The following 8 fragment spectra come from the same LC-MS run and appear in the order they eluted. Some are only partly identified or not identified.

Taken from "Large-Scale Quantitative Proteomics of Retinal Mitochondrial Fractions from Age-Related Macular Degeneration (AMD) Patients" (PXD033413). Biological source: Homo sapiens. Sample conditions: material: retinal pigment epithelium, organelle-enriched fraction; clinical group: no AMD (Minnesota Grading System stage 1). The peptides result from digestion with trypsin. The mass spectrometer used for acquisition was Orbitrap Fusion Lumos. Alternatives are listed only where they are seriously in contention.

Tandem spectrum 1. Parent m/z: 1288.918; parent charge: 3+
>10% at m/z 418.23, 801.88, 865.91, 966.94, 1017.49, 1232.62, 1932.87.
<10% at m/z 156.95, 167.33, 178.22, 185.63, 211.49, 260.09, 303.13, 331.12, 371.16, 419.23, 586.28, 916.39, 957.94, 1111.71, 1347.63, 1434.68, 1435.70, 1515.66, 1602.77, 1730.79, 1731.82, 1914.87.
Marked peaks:
1932.87 → b16
966.94 → b16(2+)
1730.79 → b14-NH3
1914.87 → b16-H2O
957.94 → b16-H2O(2+)
331.12 → int(SQD)
Possible identities:
#1 MMNFSNIM(ox)NYMKLLGQYC(cam)PGGELFDYIISQDR: outside chance
#2 MM(ox)NFSNIMNYMKLLGQYC(cam)PGGELFDYIISQDR: outside chance
#3 M(ox)MNFSNIMNYMKLLGQYC(cam)PGGELFDYIISQDR: outside chance
#4 MMNFSNIMNYM(ox)KLLGQYC(cam)PGGELFDYIISQDR: outside chance

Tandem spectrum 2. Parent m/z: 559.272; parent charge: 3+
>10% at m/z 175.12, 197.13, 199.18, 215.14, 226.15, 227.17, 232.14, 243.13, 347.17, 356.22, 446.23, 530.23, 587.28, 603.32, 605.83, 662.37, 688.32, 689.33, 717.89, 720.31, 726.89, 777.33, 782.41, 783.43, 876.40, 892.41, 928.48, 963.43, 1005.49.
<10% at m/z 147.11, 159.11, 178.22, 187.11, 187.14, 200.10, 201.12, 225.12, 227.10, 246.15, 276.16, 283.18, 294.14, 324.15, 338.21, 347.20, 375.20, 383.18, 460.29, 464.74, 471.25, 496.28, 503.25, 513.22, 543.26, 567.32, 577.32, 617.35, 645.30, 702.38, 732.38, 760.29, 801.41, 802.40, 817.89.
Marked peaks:
175.12 → y1 +R
232.14 → y2 +G
347.17 → y3 +D
446.23 → y4 +V
720.31 → y6 +C(cam)N
777.33 → y7 +G
876.40 → y8 +V
963.43 → y9 +S
243.13 → b2 +EI
356.22 → b3 +L
543.26 → y5-NH3
225.12 → b2-H2O
338.21 → b3-H2O
496.28 → b5-H2O
567.32 → b6-H2O
782.41 → b8-H2O
215.14 → a2
Possible identities:
#1 EILGTAQSVGC(cam)NVDGR: secure
Mods: carbamidomethylation on C11 | Chemical formula: C67H114N22O26S | Intensity explained: 29% | Order not fixed by the main ion series: E1-I2, G4-Q7, C11-N12

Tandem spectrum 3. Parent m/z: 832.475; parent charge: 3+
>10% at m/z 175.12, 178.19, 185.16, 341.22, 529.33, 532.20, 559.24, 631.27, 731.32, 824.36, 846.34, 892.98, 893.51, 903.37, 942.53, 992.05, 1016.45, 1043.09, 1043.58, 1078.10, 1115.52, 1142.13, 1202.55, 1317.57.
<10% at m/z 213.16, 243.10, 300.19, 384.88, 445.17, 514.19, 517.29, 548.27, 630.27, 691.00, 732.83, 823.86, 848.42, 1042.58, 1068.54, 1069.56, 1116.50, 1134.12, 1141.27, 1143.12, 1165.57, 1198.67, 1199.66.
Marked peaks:
529.33 → y5
1198.67 → y12
892.98 → y19(2+)
942.53 → y20(2+) +V
992.05 → y21(2+) +V
1042.58 → y22(2+) +T
1078.10 → y23(2+) +A
1142.13 → y24(2+) +Q
213.16 → b2 +VL
341.22 → b3 +Q
185.16 → a2
300.19 → int(TVV)
1043.09 → y22(2+) M+1
Possible identities:
#1 VLQATVVAVGSGSKGKGGEIQPVSVK: probable
Mods: none | Chemical formula: C109H191N31O35 | Intensity explained: 23% | Order not fixed by the main ion series: V1-L2, A8-K14, G15-Q21, P22-K26

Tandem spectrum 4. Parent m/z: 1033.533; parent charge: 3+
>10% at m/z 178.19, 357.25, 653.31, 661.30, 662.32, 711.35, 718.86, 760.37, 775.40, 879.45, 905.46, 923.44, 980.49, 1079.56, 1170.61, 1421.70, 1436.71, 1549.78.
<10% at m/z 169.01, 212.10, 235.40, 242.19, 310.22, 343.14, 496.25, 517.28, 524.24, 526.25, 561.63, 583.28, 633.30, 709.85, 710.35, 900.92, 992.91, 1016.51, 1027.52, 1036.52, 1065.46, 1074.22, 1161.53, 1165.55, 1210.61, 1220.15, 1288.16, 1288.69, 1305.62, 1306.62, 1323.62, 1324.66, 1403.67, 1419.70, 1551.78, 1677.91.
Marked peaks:
357.25 → y3 +PIK
517.28 → y4 +C(cam)
879.45 → y8
980.49 → y9 +T
1079.56 → y10 +V
1210.61 → y11 +M
1324.66 → y12 +N
1421.70 → y13 +P
711.35 → y13(2+)
1288.16 → y23(2+)
524.24 → b5
661.30 → b6 +H
760.37 → b7 +V
923.44 → b8 +Y
1036.52 → b9 +L
1165.55 → b10 +E
583.28 → b10(2+)
1323.62 → b12 +GT
662.32 → b12(2+)
1436.71 → b13 +L
718.86 → b13(2+)
1549.78 → b14 +L
775.40 → b14(2+)
1677.91 → b15 +K
242.19 → y2-H2O
1306.62 → y12-H2O
1403.67 → y13-H2O
1305.62 → b12-H2O
653.31 → b12-H2O(2+)
709.85 → b13-H2O(2+)
496.25 → a5
1027.52 → precursor-H2O(3+)
212.10 → int(PN)
343.14 → int(PNM)
710.35 → b13-H2O(2+) M+1
Possible identities:
#1 ALSDHHVYLEGTLLKPNMVTPGHAC(cam)PIK: secure
Mods: carbamidomethylation on C25 | Chemical formula: C138H220N38O39S2 | Intensity explained: 79% | Order not fixed by the main ion series: A1-H5, G11-T12, P21-A24, P26-K28

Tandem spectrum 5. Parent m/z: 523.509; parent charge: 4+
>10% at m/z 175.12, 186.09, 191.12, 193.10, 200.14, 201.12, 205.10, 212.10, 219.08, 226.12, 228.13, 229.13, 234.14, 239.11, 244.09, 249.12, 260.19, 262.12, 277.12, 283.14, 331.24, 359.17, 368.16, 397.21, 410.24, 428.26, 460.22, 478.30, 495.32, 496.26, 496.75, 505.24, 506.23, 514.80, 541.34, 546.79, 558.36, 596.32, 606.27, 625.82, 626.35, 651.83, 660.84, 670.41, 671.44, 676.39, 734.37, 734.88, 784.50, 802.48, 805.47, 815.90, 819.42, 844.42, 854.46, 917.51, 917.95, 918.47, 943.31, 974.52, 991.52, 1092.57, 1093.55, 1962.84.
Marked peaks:
234.14 → y2 +SK
397.21 → y3 +Y
626.35 → y5 +TK
854.46 → y7 +DI
991.52 → y8 +H
496.26 → y8(2+)
1092.57 → y9 +T
546.79 → y9(2+)
596.32 → y10(2+) +V
660.84 → y11(2+) +E
734.37 → y12(2+) +F
815.90 → y13(2+) +Y
844.42 → y14(2+) +G
917.95 → y15(2+) +F
186.09 → b3 +GAG
651.83 → y11-H2O(2+)
239.11 → b4-H2O
606.27 → b7-H2O
368.16 → int(FGY)
734.88 → y12(2+) M+1
Possible identities:
#1 GAGAFGYFEVTHDITKYSK: secure
Mods: none | Chemical formula: C97H139N23O29 | Intensity explained: 44% | Order not fixed by the main ion series: G1-G3, D13-I14, T15-K16, S18-K19
Likely co-fragmented peptide: AGDMLNLALK, charge 2, m/z 523.29; its peaks: b3 244.09, y2 260.19, y3 331.24, y5 558.36, y6 671.44, y7 802.48, y8 917.51

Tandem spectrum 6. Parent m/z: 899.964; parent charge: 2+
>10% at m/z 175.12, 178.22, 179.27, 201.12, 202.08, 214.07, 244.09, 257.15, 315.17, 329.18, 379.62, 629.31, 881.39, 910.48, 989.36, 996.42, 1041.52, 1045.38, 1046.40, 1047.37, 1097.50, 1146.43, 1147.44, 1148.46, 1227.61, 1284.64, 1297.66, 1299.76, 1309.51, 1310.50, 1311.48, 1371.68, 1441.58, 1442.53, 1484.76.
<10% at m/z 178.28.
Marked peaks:
910.48 → y7
1041.52 → y8 +M
1284.64 → y11 +GSV
1371.68 → y12 +S
1484.76 → y13 +I
202.08 → b2 +SN
315.17 → b3 +L
201.12 → int(IS)
Possible identities:
#1 SNLISGSVMYIEEKTK: probable
Mods: none | Chemical formula: C78H131N19O27S | Intensity explained: 42% | Order not fixed by the main ion series: S1-N2, G6-V8, Y10-K16

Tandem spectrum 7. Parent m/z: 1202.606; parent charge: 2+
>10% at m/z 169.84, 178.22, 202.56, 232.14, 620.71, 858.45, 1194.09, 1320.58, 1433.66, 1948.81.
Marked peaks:
232.14 → y2 +GR
1320.58 → y13
1433.66 → y14 +L
858.45 → b8
1194.09 → precursor-NH3(2+)
Possible identities:
#1 ELSGTIKEILGTAQSVGC(cam)NVDGR: uncertain

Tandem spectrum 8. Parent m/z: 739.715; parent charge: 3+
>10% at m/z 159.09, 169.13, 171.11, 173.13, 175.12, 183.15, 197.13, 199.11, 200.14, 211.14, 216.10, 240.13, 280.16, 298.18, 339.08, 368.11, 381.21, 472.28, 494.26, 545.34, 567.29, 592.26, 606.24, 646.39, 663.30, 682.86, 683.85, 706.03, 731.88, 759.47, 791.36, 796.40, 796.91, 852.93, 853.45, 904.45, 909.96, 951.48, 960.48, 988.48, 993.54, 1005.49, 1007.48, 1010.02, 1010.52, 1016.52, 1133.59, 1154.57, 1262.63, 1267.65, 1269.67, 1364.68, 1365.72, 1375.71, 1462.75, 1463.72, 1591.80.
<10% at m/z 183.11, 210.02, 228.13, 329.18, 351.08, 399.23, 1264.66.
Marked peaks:
175.12 → y1 +R
592.26 → y4 +C(cam)WA
663.30 → y5 +A
791.36 → y6 +Q
904.45 → y7 +L
1005.49 → y8 +T
1133.59 → y9 +K
567.29 → y9(2+)
1262.63 → y10 +E
1375.71 → y11 +L
1462.75 → y12 +S
731.88 → y12(2+)
1591.80 → y13 +E
796.40 → y13(2+)
852.93 → y14(2+) +L
909.96 → y15(2+) +N
960.48 → y16(2+) +T
1010.02 → y17(2+) +V
706.03 → y18(3+) +P
199.11 → b2 +TP
298.18 → b3 +V
399.23 → b4 +T
951.48 → y16-H2O(2+)
280.16 → b3-H2O
381.21 → b4-H2O
171.11 → a2
169.13 → int(PV-CO)
197.13 → int(PV)
200.14 → int(NL-CO)
216.10 → int(TN)
228.13 → int(NL)
329.18 → int(TNL)
472.28 → int(LEKT)
159.09 → Imm-W
1010.52 → y17(2+) M+1
Possible identities:
#1 TPVTNLESLEKTLQAC(cam)WAR: secure
Mods: carbamidomethylation on C16 | Chemical formula: C96H157N27O31S | Intensity explained: 60% | Order not fixed by the main ion series: C16-A18